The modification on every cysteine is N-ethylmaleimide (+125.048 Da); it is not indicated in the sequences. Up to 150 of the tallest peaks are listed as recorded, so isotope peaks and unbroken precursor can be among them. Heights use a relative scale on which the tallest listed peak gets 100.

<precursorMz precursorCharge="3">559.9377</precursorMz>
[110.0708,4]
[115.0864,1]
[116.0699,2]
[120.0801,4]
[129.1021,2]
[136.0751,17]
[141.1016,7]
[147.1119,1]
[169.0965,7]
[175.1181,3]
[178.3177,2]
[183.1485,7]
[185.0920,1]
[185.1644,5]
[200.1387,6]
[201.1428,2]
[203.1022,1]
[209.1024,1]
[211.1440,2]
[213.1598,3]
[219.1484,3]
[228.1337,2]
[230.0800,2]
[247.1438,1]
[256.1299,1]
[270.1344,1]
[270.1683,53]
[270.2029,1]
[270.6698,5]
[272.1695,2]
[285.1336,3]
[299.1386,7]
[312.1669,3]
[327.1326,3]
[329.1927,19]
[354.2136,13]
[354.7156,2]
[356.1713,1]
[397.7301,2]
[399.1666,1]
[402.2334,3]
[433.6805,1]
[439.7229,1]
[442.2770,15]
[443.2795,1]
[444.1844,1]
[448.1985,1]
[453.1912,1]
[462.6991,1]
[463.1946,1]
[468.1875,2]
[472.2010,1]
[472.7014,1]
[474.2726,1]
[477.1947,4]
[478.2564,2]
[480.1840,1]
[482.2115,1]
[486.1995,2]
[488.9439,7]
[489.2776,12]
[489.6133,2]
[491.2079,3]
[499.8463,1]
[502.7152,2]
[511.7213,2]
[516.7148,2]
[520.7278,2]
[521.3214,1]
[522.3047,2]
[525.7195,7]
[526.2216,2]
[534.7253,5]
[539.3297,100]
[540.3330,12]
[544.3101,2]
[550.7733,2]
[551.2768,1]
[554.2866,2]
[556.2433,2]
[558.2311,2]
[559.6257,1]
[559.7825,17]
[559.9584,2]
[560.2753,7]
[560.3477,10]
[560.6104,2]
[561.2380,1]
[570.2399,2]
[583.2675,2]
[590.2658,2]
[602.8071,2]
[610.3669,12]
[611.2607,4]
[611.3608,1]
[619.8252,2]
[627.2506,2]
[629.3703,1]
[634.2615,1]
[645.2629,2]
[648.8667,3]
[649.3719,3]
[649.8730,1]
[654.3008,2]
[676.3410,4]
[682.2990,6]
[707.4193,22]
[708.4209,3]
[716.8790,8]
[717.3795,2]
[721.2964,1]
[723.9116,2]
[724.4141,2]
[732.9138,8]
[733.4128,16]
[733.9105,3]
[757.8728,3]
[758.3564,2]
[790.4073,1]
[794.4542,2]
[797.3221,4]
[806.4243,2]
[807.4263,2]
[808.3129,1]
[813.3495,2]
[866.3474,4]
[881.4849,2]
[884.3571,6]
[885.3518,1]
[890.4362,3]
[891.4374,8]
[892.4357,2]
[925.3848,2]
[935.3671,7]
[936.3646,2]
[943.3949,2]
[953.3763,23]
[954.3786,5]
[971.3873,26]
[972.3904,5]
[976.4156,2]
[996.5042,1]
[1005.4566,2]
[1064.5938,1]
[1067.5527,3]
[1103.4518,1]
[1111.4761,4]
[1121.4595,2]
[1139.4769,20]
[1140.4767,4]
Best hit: YYFHAN[+0.9840]SSPAPIGPR
Estimated probability: 0.99
Calculated monoisotopic mass: 1676.7947 Da
Error: -2.0 ppm
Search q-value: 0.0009
Precursor neutral mass: 1676.791 Da
Matched peaks: 175.1181 [y1] | 272.1695 [y2] | 329.1927 [y3] | 442.2770 [y4] | 539.3297 [y5] | 270.1683 [y5^2] | 610.3669 [y6] | 707.4193 [y7] | 354.2136 [y7^2] | 794.4542 [y8] | 397.7301 [y8^2] | 881.4849 [y9] | 996.5042 [y10] | 1067.5527 [y11] | 602.8071 [y12^2] | 676.3410 [y13^2] | 757.8728 [y14^2] | 327.1326 [b2] | 611.2607 [b4] | 682.2990 [b5] | 797.3221 [b6] | 399.1666 [b6^2] | 884.3571 [b7] | 971.3873 [b8] | 486.1995 [b8^2] | 534.7253 [b9^2] | 1139.4769 [b10] | 570.2399 [b10^2] | 312.1669 [y3-NH3] | 522.3047 [y5-NH3] | 866.3474 [b7-H2O] | 433.6805 [b7-H2O^2] | 953.3763 [b8-H2O] | 477.1947 [b8-H2O^2] | 525.7195 [b9-H2O^2] | 1121.4595 [b10-H2O] | 299.1386 [a2] | 583.2675 [a4] | 654.3008 [a5] | 943.3949 [a8] | 141.1016 [int. PA-CO] | 169.0965 [int. PA] | 183.1485 [int. PI-CO] | 185.0920 [int. SP] | 209.1024 [int. HA] | 211.1440 [int. PI] | 256.1299 [int. SPA] | 285.1336 [int. FH] | 356.1713 [int. FHA] | 448.1985 [int. YFH] | 110.0708 [immonium H] | 120.0801 [immonium F] | 136.0751 [immonium Y] | 270.6698 [y5^2 13C] | 354.7156 [y7^2 13C] | 443.2795 [y4 13C] | 526.2216 [b9-H2O^2 13C] | 540.3330 [y5 13C] | 708.4209 [y7 13C] | 954.3786 [b8-H2O 13C] | 972.3904 [b8 13C] | 1140.4767 [b10 13C]

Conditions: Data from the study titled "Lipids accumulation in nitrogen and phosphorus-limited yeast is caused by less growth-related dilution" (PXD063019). The study covers Yarrowia lipolytica and Rhodotorula toruloides. The sample: strain: IFO0880; material: cells; method: label-free data-dependent acquisition, Orbitrap Fusion Lumos. Proteins were proteolysed with trypsin. Peptide fragmentation: HCD.